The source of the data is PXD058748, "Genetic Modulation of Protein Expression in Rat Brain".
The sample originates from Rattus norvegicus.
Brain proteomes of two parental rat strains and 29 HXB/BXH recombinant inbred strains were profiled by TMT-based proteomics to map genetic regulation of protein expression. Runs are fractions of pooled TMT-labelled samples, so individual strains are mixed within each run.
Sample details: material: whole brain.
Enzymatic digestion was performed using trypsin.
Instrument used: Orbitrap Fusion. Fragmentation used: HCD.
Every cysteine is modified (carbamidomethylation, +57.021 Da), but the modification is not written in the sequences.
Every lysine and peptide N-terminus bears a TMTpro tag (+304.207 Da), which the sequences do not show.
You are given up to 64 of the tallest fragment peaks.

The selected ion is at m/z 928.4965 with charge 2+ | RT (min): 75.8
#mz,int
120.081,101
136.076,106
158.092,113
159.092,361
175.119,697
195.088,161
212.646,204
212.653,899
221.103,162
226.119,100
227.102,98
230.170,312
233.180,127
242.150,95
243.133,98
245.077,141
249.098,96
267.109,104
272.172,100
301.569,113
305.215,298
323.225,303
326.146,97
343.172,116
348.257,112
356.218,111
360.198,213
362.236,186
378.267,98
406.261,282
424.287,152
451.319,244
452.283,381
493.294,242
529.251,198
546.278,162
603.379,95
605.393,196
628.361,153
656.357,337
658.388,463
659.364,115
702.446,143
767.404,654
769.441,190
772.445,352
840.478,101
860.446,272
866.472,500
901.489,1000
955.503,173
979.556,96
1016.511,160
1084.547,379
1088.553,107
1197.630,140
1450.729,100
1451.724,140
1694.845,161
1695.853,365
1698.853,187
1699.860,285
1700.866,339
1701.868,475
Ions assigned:
175.119	y1
360.198	y3
546.278	y4
659.364	y5
772.445	y6
901.489	y7
1016.511	y8
1450.729	y12
406.261	b1
493.294	b2
656.357	b3
769.441	b4
840.478	b5
955.503	b6
1084.547	b7
1197.630	b8
158.092	y1-NH3
343.172	y3-NH3
529.251	y4-NH3
378.267	a1
628.361	a3
356.218	internal EIL
136.076	Y immonium
159.092	W immonium
305.215	whole tag
1451.724	y12 isotope
Proposed sequence: TSYLADEILWGQR
Conf.: near certain, 99%
Competing matches: nothing close
Calculated monoisotopic mass: 1854.9801 Da; Precursor error: -0.9 ppm; Cleavages seen: 11 of 12; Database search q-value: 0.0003; Source protein: ATP-sensitive inward rectifier potassium channel 11 (Kcnj11, P70673); Location: 302-314; Taxon: Rattus norvegicus; Neutral mass: 1854.978 Da